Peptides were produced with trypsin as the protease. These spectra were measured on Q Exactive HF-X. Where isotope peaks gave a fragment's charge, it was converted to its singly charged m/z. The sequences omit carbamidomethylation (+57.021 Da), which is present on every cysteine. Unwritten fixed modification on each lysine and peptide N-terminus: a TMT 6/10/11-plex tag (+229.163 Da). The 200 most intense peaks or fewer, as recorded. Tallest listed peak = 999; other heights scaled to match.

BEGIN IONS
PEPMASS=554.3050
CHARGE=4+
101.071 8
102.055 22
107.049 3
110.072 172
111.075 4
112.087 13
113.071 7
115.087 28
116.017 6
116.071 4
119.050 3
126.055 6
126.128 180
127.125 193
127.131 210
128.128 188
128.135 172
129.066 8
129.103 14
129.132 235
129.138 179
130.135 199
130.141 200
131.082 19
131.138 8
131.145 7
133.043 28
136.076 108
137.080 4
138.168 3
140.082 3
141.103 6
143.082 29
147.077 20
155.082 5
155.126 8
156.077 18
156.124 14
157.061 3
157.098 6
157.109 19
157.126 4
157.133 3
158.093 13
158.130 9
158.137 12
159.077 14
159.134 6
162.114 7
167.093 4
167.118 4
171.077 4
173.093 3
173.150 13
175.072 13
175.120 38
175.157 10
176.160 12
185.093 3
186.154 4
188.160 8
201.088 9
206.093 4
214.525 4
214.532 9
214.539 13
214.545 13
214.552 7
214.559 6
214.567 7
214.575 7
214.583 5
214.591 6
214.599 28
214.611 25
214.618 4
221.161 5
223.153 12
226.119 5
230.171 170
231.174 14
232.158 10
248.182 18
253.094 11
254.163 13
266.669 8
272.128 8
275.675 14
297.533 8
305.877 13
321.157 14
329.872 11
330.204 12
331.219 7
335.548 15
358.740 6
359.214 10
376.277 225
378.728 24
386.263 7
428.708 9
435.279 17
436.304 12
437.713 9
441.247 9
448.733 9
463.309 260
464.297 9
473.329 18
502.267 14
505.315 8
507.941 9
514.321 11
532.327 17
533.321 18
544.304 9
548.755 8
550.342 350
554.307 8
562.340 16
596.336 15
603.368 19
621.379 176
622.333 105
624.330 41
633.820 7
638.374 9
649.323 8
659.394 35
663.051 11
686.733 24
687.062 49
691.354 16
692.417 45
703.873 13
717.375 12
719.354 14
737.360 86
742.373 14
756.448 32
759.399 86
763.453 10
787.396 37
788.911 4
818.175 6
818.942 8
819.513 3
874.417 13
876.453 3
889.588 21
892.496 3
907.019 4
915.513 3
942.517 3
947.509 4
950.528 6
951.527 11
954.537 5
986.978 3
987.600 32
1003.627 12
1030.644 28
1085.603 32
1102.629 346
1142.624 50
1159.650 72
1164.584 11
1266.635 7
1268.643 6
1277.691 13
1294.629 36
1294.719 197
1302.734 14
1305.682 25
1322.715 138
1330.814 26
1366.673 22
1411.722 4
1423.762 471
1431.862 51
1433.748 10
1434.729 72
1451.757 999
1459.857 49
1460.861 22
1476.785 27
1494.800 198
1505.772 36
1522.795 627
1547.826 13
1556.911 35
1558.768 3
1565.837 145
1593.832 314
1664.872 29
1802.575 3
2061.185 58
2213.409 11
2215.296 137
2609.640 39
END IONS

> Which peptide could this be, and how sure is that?
EKRDDGYEAAASSK
ID confidence: 0.99

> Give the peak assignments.
102.055 is immonium E, 112.087 is immonium R-NH3, 115.087 is int AA-CO, 126.128 is tag reporter, 127.125 is tag reporter, 127.131 is tag reporter, 128.128 is tag reporter, 128.135 is tag reporter, 129.132 is tag reporter, 129.138 is tag reporter, 130.135 is tag reporter, 130.141 is tag reporter, 131.082 is int AS-CO, 131.138 is tag reporter, 131.145 is tag reporter, 136.076 is immonium Y, 137.080 is immonium Y isotope, 143.082 is int AA, 147.077 is int SS-CO, 157.061 is int SS-H2O, 159.077 is int AS, 173.093 is int EA-CO, 175.072 is int SS, 201.088 is int EA, 223.153 is y_2-H2O++, 230.171 is whole tag, 231.174 is whole tag isotope, 232.158 is y_2++, 266.669 is y_3-H2O++, 272.128 is int EAA, 275.675 is y_3++, 329.872 is b_4+++, 330.204 is b_4+++ isotope, 331.219 is a_1+, 358.740 is b_2++, 359.214 is b_1+, 376.277 is y_1+, 463.309 is y_2+, 532.327 is y_3-H2O+, 550.342 is y_3+, 554.307 is prec++++, 603.368 is y_4-H2O+, 621.379 is y_4+, 692.417 is y_5+, 717.375 is b_8-H2O++, 763.453 is y_6+, 788.911 is b_10-NH3++, 876.453 is b_12++, 892.496 is y_7+, 987.600 is b_4+, 1085.603 is b_5-NH3+, 1102.629 is b_5+, 1142.624 is b_6-NH3+, 1159.650 is b_6+, 1294.719 is a_7+, 1305.682 is b_7-NH3+, 1322.715 is b_7+, 1423.762 is a_8+, 1433.748 is b_8-H2O+, 1434.729 is b_8-NH3+, 1451.757 is b_8+, 1494.800 is a_9+, 1505.772 is b_9-NH3+, 1522.795 is b_9+, 1565.837 is a_10+, 1593.832 is b_10+, 1664.872 is b_11+

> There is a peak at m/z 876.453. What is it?
m/z 876.453 = b_12++; the first 12 residues (EKRDDGYEAAAS), charge 2+.

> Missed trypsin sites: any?
2 in total, after K2 and R3.